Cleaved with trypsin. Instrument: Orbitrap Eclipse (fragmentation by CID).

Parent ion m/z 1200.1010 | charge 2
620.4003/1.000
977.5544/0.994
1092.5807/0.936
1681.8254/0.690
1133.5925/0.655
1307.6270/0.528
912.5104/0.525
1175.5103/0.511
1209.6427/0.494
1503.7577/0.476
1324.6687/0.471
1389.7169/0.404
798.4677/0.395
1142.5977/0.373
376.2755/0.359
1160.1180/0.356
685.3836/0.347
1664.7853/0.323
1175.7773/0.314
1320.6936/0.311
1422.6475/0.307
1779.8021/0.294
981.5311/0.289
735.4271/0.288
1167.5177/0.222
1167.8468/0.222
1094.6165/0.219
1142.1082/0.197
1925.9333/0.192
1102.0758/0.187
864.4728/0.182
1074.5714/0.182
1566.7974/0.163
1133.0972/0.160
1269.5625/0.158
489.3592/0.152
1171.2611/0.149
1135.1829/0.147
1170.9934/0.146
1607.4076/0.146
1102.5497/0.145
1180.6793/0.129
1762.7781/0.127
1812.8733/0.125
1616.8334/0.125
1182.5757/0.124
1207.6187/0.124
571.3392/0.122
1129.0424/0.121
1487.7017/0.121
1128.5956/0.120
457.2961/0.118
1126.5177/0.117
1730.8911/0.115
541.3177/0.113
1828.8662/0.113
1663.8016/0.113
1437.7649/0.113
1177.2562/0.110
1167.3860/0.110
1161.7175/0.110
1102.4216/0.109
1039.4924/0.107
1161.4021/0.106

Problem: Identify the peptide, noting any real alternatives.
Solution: [TMT6plex]-NINNLNS[Phospho]LDDLEDMIK[TMT6plex] (prob. 99%)

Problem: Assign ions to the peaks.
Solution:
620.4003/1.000 y3
977.5544/0.994 y6
1092.5807/0.936 y7
1681.8254/0.690 b13-H3PO4
1133.5925/0.655 unknown
1307.6270/0.528 b9
912.5104/0.525 b6
1175.5103/0.511 unknown
1209.6427/0.494 b9-H3PO4
1503.7577/0.476 y11-H3PO4
1324.6687/0.471 b10-H3PO4
1389.7169/0.404 y10-H3PO4
798.4677/0.395 b5
1142.5977/0.373 unknown
376.2755/0.359 y1
1160.1180/0.356 unknown
685.3836/0.347 b4
1664.7853/0.323 b12
1175.7773/0.314 unknown
1320.6936/0.311 y9
1422.6475/0.307 b10
1779.8021/0.294 b13
981.5311/0.289 b7-H3PO4
735.4271/0.288 y4
1167.5177/0.222 unknown
1167.8468/0.222 unknown
1094.6165/0.219 b8-H3PO4
1142.1082/0.197 unknown
1925.9333/0.192 b15-H3PO4
1102.0758/0.187 unknown
864.4728/0.182 y5
1074.5714/0.182 y7-H2O
1566.7974/0.163 b12-H3PO4
1133.0972/0.160 unknown
1269.5625/0.158 unknown
489.3592/0.152 y2
1171.2611/0.149 unknown
1135.1829/0.147 unknown
1170.9934/0.146 unknown
1607.4076/0.146 unknown
1102.5497/0.145 unknown
1180.6793/0.129 unknown
1762.7781/0.127 b13-NH3
1812.8733/0.125 b14-H3PO4
1616.8334/0.125 y12-H3PO4
1182.5757/0.124 unknown
1207.6187/0.124 y8
571.3392/0.122 b3
1129.0424/0.121 unknown
1487.7017/0.121 y10
1128.5956/0.120 unknown
457.2961/0.118 b2
1126.5177/0.117 unknown
1730.8911/0.115 y13-H3PO4
541.3177/0.113 unknown
1828.8662/0.113 y13
1663.8016/0.113 unknown
1437.7649/0.113 b11-H3PO4
1177.2562/0.110 unknown
1167.3860/0.110 unknown
1161.7175/0.110 unknown
1102.4216/0.109 unknown
1039.4924/0.107 unknown
1161.4021/0.106 unknown

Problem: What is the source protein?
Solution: Protein kinase domain-containing protein (PF3D7_1112100, Q8IIP2), residues 2039 to 2054.